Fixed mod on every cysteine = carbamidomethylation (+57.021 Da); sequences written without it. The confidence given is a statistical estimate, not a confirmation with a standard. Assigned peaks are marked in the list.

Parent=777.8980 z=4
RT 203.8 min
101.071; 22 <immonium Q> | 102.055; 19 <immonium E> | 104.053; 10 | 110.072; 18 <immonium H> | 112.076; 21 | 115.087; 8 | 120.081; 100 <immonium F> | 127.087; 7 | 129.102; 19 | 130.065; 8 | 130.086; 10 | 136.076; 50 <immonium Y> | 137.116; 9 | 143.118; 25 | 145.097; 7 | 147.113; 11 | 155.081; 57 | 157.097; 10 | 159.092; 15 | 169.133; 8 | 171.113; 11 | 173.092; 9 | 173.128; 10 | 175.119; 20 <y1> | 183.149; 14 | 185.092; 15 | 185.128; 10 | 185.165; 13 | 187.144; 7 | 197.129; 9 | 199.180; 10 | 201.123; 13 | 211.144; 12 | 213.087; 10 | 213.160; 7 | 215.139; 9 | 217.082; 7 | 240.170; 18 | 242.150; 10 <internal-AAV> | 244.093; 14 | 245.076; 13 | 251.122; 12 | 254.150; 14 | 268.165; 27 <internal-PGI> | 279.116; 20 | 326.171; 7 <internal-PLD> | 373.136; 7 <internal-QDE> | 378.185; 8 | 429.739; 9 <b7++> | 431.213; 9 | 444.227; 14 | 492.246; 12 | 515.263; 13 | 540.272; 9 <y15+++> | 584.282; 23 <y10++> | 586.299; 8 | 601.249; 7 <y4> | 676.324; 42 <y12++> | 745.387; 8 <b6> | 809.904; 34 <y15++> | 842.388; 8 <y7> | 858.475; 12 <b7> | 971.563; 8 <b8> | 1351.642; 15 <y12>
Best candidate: (ac)-EKGYPKLLQDEFPGIPSPLDAAVECHR (prob. 0.90)
PTMs: acetylation on the N-terminus | Error: +7.8 ppm | Explained intensity: 46% | Bond coverage: 9 of 26 | From protein: Hemopexin (HPX, P02790) | Position in protein: 125-151 | Taxon: Homo sapiens | Observed mass: 3107.563 Da

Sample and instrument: The sample was sourced from Homo sapiens. Enzyme: trypsin. Ion dissociation was performed by HCD.